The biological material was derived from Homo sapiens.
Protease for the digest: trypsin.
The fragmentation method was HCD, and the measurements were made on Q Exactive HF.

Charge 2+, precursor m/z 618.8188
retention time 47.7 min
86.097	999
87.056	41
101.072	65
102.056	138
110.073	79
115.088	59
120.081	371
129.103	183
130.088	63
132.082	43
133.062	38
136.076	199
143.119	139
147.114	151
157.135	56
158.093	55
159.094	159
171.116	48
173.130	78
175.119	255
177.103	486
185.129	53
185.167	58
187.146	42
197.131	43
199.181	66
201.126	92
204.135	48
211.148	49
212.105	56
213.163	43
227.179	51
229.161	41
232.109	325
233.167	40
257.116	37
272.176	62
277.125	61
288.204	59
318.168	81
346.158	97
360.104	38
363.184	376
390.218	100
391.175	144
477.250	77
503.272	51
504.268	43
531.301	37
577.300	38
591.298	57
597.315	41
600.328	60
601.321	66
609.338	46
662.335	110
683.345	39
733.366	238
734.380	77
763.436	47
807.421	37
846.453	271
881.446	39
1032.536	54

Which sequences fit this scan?
(+57.02)-FWIAANSWGK
Match confidence: very likely
Lower-ranked matches: -

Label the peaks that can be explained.
147.114 (y1 +K) | 204.135 (y2 +G) | 390.218 (y3 +W) | 477.250 (y4 +S) | 591.298 (y5 +N) | 662.335 (y6 +A) | 733.366 (y7 +A) | 846.453 (y8 +I) | 1032.536 (y9 +W) | 391.175 (b2 +(+57.02)-FW) | 504.268 (b3 +I) | 129.103 (y1-H2O) | 130.088 (y1-NH3) | 177.103 (a1) | 363.184 (a2) | 157.135 (internal IA-CO) | 185.129 (internal IA) | 86.097 (imm. L/I) | 87.056 (imm. N) | 120.081 (imm. F) | 159.094 (imm. W)

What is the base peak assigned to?
Peak at m/z 86.097, assigned imm. L/I: the immonium ion of leucine or isoleucine.

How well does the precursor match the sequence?
Against the calculated m/z of 618.8116, the error is +11.6 ppm.